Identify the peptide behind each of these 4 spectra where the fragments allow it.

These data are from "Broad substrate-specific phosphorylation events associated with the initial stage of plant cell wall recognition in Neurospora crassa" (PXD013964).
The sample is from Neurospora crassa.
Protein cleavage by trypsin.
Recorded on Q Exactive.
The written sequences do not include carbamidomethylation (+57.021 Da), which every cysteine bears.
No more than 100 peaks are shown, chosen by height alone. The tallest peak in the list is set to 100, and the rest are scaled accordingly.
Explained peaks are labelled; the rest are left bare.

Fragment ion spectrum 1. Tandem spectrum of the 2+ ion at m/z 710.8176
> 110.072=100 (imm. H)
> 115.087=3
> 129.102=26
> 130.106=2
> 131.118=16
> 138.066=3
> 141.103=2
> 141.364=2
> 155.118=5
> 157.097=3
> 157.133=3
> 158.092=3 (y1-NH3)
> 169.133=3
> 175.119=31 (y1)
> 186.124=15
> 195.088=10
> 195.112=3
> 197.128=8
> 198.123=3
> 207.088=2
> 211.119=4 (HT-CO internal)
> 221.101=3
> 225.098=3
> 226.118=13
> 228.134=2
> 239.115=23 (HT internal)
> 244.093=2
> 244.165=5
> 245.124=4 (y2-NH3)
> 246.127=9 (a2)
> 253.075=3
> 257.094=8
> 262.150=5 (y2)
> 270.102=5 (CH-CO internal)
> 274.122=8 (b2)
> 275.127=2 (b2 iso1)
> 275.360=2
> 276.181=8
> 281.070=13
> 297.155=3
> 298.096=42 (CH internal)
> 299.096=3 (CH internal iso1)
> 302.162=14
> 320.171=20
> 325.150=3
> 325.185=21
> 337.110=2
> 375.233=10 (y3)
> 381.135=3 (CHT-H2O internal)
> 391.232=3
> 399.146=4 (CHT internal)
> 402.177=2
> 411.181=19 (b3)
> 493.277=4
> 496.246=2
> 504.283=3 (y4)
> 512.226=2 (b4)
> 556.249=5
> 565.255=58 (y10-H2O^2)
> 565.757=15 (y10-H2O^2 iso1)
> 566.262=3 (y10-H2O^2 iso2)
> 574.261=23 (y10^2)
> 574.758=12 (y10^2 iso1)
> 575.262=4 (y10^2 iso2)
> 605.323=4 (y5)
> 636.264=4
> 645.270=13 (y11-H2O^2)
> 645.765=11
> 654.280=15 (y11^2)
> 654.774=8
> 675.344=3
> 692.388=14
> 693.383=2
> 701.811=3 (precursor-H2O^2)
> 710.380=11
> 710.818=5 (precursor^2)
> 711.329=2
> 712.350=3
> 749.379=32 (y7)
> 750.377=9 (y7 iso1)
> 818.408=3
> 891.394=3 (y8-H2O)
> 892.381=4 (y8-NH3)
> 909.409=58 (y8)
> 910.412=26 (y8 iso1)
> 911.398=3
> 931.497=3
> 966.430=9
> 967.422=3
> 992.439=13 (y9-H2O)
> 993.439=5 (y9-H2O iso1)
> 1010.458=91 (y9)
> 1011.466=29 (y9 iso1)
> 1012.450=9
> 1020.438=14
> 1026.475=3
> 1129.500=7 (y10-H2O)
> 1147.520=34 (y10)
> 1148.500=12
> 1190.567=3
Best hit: ICHTCGSTELSR (confident, 99%)
PTMs: only the fixed ones
Explained intensity: 67%
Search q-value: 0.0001
Measured neutral mass: 1419.621 Da
Order not shown by the fragments: G6-S7

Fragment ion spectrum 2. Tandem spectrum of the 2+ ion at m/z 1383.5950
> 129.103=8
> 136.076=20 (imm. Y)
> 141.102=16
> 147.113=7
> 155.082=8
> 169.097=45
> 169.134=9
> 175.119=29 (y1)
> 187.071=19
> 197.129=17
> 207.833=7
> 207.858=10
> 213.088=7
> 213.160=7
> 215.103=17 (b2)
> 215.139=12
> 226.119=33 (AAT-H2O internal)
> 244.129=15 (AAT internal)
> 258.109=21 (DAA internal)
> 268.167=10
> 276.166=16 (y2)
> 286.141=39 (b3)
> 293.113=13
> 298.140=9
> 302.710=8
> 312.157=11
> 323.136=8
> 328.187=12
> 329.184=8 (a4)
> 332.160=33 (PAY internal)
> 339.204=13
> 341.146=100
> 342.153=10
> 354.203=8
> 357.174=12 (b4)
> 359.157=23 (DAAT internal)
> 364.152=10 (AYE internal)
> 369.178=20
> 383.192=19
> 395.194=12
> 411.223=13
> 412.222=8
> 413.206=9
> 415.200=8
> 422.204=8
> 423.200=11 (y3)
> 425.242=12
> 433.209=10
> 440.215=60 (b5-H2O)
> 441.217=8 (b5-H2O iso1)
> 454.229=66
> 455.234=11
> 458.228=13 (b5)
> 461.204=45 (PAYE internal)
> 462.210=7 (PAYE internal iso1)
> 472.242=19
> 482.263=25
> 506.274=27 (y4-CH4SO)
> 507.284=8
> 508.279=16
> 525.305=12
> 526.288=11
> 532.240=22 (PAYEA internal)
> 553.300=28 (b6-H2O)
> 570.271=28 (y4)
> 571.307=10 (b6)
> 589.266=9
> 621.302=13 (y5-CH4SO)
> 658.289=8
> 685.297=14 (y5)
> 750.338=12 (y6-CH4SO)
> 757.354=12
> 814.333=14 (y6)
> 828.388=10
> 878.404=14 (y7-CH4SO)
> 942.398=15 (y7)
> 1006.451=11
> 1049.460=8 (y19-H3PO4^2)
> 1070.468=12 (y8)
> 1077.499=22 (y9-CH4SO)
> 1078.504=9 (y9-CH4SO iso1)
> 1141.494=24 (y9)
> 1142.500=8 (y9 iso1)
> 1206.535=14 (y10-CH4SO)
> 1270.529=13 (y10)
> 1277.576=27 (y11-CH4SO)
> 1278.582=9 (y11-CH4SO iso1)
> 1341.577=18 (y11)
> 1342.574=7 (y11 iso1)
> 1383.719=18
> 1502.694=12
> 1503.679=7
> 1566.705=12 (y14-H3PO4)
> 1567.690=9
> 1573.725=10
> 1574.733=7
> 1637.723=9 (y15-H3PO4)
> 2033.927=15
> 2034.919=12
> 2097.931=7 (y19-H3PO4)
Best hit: VDAATLPAYEAGS(+79.97)VAEAQQEDFM(+15.99)TR (confident, 99%)
PTMs: phosphorylation on S13 and oxidation on M23
Explained intensity: 50%
Measured neutral mass: 2765.175 Da
Order not shown by the fragments: V1-D2, P7-V14

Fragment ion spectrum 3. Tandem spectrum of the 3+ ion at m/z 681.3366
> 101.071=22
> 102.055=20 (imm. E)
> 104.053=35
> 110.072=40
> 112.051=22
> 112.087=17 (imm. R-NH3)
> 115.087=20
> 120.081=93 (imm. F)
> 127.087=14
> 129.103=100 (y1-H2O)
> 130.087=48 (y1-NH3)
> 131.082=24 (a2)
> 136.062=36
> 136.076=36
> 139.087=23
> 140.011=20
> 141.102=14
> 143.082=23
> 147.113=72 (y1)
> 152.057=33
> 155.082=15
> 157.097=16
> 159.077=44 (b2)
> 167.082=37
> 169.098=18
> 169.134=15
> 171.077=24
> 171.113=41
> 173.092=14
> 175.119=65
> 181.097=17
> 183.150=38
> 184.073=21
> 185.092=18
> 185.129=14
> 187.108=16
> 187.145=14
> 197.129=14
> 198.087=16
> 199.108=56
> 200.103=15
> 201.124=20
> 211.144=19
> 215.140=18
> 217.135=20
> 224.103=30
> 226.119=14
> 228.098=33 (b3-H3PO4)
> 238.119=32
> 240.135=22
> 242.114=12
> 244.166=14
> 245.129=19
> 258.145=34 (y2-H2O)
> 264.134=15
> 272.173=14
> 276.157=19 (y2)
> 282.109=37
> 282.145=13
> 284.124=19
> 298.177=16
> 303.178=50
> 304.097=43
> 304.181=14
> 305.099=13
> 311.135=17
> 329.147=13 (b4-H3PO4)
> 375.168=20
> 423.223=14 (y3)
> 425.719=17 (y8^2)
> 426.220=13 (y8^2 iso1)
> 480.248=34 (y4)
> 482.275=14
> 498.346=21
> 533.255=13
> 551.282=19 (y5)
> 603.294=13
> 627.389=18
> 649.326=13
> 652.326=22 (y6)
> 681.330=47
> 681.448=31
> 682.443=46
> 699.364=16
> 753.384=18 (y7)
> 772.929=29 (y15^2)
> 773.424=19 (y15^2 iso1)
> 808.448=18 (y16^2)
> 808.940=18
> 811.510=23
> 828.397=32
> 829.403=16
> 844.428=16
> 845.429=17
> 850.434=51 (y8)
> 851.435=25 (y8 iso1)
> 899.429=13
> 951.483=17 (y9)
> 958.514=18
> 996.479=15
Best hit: TGS(+79.97)TAGGRPIITPTTAGFEK (leaning, 75%); alternatively TGST(+79.97)AGGRPIITPTTAGFEK (doubtful, 20%)
Measured neutral mass: 2040.988 Da

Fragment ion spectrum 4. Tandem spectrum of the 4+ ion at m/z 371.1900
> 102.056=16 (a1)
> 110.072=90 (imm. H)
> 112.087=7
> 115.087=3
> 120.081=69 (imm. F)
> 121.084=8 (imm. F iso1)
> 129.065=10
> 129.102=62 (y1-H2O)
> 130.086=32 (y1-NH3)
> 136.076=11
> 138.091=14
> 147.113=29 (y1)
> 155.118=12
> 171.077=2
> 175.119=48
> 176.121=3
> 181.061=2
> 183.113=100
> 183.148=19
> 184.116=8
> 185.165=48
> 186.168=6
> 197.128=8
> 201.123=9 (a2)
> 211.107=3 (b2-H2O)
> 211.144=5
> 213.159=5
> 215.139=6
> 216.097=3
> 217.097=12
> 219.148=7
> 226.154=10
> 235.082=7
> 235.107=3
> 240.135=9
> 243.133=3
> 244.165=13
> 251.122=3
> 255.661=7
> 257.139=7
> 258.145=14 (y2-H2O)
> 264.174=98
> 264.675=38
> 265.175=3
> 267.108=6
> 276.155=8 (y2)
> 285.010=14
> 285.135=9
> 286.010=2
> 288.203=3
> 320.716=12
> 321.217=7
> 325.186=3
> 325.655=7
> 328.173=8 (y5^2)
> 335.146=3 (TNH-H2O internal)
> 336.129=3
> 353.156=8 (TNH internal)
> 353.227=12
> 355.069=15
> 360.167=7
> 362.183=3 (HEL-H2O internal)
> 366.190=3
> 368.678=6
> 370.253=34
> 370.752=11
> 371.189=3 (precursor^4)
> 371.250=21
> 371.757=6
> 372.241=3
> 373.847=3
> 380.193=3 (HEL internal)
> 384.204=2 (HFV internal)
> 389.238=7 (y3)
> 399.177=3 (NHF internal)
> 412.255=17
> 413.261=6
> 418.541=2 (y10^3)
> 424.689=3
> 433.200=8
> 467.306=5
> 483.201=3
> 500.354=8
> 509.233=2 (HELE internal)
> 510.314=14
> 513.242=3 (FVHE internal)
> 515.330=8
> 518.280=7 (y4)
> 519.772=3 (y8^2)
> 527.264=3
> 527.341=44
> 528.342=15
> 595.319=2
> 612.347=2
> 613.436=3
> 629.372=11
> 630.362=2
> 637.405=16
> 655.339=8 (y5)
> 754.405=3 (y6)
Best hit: EVTNHFVHELEK (confident, 99%)
PTMs: none
Explained intensity: 31%
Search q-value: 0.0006
Measured neutral mass: 1480.731 Da
Order not shown by the fragments: E1-V2, T3-N4, H5-F6